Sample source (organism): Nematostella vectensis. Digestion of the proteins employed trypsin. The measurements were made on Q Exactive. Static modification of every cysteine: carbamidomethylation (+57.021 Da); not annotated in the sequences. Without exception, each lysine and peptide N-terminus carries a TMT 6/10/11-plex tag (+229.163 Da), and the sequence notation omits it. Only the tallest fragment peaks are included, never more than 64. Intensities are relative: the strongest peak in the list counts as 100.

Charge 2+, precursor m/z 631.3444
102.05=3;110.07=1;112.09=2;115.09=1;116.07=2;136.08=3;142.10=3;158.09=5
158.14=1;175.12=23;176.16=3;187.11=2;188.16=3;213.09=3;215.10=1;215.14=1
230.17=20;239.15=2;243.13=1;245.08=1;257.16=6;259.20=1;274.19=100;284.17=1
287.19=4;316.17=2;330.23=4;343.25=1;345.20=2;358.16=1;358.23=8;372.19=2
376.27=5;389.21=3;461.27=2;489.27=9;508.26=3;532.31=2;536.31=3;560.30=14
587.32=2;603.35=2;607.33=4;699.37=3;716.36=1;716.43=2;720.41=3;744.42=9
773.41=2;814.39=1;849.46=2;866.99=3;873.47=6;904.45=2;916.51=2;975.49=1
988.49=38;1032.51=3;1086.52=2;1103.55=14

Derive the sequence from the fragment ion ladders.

Neutral precursor mass: 1260.674 Da, from m/z 631.3444 at charge 2+.

The y ladder begins at 19.018 (water plus a proton) and is read from the C-terminus:
y1 175.12: +156.10 = R
y2 274.19: +99.07 = V
y3 389.21: +115.02 = D
y(n) 773.41: +384.20 = a stretch of undetermined residues
y(n) 904.45: +131.04 = M
y(n) 975.49: +71.04 = A
From the final y ion to the whole peptide (MH+): 286.19 = G with the terminal +229.16

b fragments, read from the N-terminus, starting with one proton (1.007):
b1 287.19: +286.18 = G with the terminal +229.16
b2 358.23: +71.04 = A
b3 489.27: +131.04 = M
b4 560.30: +71.03 = A
b6 744.42: +184.12 = perhaps A + L/I (order unknown)
b7 873.47: +129.05 = E
b8 988.49: +115.02 = D
What remains between the final b ion and the whole peptide (MH+, less water)? 255.18 = perhaps R + V (order unknown)

What the steps support is GAMA<184.12>EDVR; they leave the rest open.

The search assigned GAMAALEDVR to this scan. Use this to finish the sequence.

AL weighs 184.121, for the gap of 184.12.
Whole peptide: calculated 1260.670 Da, measured 1260.674.

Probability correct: 0.99
Peak labels: 102.05 -> imm(E) | 112.09 -> imm(R-NH3) | 158.09 -> y1-NH3 | 175.12 -> y1 | 187.11 -> int DV-CO | 215.10 -> int DV | 215.14 -> int LE-CO | 230.17 -> intact tag | 243.13 -> int LE | 245.08 -> int ED | 257.16 -> y2-NH3 | 259.20 -> a1 | 274.19 -> y2 | 287.19 -> b1 | 316.17 -> y5 2+ | 330.23 -> a2 | 358.16 -> int LED | 358.23 -> b2 | 372.19 -> y3-NH3 | 389.21 -> y3 | 461.27 -> a3 | 489.27 -> b3 | 532.31 -> a4 | 560.30 -> b4 | 716.43 -> a6 | 744.42 -> b6 | 773.41 -> y7 | 873.47 -> b7 | 904.45 -> y8 | 975.49 -> y9 | 988.49 -> b8